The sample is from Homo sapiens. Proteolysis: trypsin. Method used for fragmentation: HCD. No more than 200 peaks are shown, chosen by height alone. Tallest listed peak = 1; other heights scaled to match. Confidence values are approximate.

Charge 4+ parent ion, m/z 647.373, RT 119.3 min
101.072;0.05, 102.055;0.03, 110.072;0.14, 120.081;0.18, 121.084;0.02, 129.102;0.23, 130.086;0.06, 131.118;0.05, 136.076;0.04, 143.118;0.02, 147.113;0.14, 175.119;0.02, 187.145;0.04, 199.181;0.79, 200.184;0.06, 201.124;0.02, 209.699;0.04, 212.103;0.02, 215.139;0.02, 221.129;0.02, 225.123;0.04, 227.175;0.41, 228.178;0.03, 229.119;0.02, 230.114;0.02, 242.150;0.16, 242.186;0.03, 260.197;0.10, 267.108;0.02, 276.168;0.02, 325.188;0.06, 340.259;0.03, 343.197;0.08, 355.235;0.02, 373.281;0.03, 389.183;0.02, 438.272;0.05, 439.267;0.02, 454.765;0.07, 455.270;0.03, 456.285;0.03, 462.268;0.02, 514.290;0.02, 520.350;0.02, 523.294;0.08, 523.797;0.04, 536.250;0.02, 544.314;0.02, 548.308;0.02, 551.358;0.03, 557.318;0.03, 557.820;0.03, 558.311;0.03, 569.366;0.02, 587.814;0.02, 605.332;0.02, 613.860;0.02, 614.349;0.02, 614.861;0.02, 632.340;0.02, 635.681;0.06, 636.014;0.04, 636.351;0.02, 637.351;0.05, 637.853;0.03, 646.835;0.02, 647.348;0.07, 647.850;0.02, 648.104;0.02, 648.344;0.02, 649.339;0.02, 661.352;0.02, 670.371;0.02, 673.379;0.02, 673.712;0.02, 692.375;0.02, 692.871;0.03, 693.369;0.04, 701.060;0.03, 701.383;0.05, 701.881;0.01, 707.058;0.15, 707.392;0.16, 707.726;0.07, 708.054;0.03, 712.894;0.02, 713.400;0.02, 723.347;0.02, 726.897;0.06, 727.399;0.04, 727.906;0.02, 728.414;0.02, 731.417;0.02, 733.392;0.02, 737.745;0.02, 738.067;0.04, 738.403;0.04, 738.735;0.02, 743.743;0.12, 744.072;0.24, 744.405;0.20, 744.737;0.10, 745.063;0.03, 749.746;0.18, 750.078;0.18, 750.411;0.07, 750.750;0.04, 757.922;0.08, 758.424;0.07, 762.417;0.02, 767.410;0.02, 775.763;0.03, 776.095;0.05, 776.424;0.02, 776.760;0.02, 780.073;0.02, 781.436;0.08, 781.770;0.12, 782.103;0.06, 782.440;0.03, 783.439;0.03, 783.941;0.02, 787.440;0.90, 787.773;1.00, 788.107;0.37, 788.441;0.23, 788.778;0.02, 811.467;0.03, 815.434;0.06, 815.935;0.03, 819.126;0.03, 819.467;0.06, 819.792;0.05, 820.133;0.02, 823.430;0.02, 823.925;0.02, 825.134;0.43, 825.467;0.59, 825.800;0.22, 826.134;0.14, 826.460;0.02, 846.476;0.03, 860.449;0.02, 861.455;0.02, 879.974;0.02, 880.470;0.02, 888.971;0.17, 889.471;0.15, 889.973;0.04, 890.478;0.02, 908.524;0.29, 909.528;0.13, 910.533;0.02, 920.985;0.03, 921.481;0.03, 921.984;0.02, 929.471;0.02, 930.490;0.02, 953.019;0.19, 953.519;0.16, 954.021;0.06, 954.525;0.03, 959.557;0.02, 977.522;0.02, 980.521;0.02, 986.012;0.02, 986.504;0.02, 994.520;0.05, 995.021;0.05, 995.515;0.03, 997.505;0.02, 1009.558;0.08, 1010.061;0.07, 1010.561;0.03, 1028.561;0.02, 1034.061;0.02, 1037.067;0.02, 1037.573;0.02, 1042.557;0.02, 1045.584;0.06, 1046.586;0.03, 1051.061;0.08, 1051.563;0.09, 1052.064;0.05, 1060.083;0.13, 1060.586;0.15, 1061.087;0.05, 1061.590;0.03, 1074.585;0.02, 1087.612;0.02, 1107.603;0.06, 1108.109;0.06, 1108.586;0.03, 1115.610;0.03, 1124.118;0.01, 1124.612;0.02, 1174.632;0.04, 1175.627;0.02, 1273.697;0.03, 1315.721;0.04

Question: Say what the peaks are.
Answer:
147.113 → y1
260.197 → y2
373.281 → y3
187.145 → y3++
520.350 → y4
811.467 → y6
908.524 → y7
454.765 → y7++
1045.584 → y8
523.294 → y8++
1174.632 → y9
587.814 → y9++
1273.697 → y10
637.351 → y10++
701.383 → y11++
757.922 → y12++
815.434 → y13++
888.971 → y14++
953.019 → y15++
635.681 → y15+++
1009.558 → y16++
673.379 → y16+++
1060.083 → y17++
707.058 → y17+++
1124.118 → y18++
749.746 → y18+++
787.440 → y19+++
825.134 → y20+++
227.175 → b2
340.259 → b3
569.366 → b5
1034.061 → b17++
1107.603 → b18++
129.102 → y1-H2O
130.086 → y1-NH3
242.186 → y2-H2O
1028.561 → y8-NH3
692.375 → y11-H2O++
692.871 → y11-NH3++
1115.610 → y18-NH3++
551.358 → b5-H2O
199.181 → a2
201.124 → internal DL-CO
212.103 → internal QT-H2O
215.139 → internal TI
229.119 → internal DL
230.114 → internal QT
242.150 → internal LQ
267.108 → internal EH
325.188 → internal LQT-H2O
343.197 → internal LQT
355.235 → internal LLQ
389.183 → internal PYQ
456.285 → internal LLQT
536.250 → internal PYQF
649.339 → internal PYQFL
762.417 → internal PYQFLL
101.072 → imm. Q
102.055 → imm. E
110.072 → imm. H
120.081 → imm. F
136.076 → imm. Y
121.084 → imm. F isotope
200.184 → a2 isotope
228.178 → b2 isotope
455.270 → y7++ isotope
523.797 → y8++ isotope
636.014 → y15+++ isotope
636.351 → y15+++ 2nd isotope
637.853 → y10++ isotope
673.712 → y16+++ isotope
693.369 → y11-NH3++ isotope
701.881 → y11++ isotope
707.392 → y17+++ isotope
707.726 → y17+++ 2nd isotope
750.078 → y18+++ isotope
750.411 → y18+++ 2nd isotope
750.750 → y18+++ 3rd isotope
758.424 → y12++ isotope
787.773 → y19+++ isotope
788.107 → y19+++ 2nd isotope
788.441 → y19+++ 3rd isotope
815.935 → y13++ isotope
825.467 → y20+++ isotope
825.800 → y20+++ 2nd isotope
826.134 → y20+++ 3rd isotope
889.471 → y14++ isotope
889.973 → y14++ 2nd isotope
890.478 → y14++ 3rd isotope
909.528 → y7 isotope
910.533 → y7 2nd isotope
953.519 → y15++ isotope
954.021 → y15++ 2nd isotope
954.525 → y15++ 3rd isotope
1010.061 → y16++ isotope
1010.561 → y16++ 2nd isotope
1046.586 → y8 isotope
1060.586 → y17++ isotope
1061.087 → y17++ 2nd isotope
1061.590 → y17++ 3rd isotope
1108.109 → b18++ isotope
1124.612 → y18++ isotope
1175.627 → y9 isotope

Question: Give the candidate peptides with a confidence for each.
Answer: ILLQTIKFDLQVEHPYQFLLK [0.99]

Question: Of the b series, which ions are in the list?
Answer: b2, b3, b5, b17 and b18.